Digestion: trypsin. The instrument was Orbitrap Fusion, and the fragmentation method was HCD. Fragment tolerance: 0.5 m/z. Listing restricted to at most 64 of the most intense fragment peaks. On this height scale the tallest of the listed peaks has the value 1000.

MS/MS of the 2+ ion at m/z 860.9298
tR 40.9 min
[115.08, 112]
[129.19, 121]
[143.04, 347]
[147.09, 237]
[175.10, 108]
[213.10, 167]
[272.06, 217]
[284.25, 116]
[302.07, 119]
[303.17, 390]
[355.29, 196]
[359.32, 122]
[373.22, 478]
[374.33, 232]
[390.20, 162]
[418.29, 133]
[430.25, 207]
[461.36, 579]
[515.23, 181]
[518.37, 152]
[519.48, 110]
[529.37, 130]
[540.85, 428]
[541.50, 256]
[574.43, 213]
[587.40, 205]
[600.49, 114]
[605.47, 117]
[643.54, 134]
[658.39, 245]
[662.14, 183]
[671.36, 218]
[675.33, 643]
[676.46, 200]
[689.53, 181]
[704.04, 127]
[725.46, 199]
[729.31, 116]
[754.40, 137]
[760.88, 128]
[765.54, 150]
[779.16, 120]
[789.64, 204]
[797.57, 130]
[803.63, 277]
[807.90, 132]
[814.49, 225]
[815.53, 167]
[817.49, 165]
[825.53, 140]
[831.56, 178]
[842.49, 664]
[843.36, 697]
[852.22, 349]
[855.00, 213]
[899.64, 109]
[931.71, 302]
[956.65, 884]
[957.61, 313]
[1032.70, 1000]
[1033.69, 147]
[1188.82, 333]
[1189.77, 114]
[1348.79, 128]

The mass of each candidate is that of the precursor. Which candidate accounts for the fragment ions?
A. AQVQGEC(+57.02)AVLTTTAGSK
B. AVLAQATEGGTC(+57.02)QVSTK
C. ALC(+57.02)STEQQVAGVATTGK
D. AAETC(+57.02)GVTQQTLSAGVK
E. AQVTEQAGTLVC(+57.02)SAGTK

Option D: AAETC(+57.02)GVTQQTLSAGVK. The number of matched b and y ions is 3 for A, 4 for B, 7 for C, 18 for D and 4 for E.

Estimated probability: 0.99
Peak assignments:
1032.70: y10+
675.33: y7+
461.36: y5+
373.22: b4+
303.17: y3+
852.22: parent-H2O++
143.04: b2+
1188.82: y12+
931.71: y9+
803.63: y8+
658.39: y7-NH3+
147.09: y1+
671.36: b7-H2O+
272.06: b3+
574.43: y6+
676.46: y7+ M+1
725.46: y14++
355.29: b4-H2O+
689.53: b7+
515.23: b5-H2O+
1033.69: y10+ M+1
825.53: y16++
1348.79: y13+
129.19: y1-H2O+
1189.77: y12+ M+1
115.08: a2+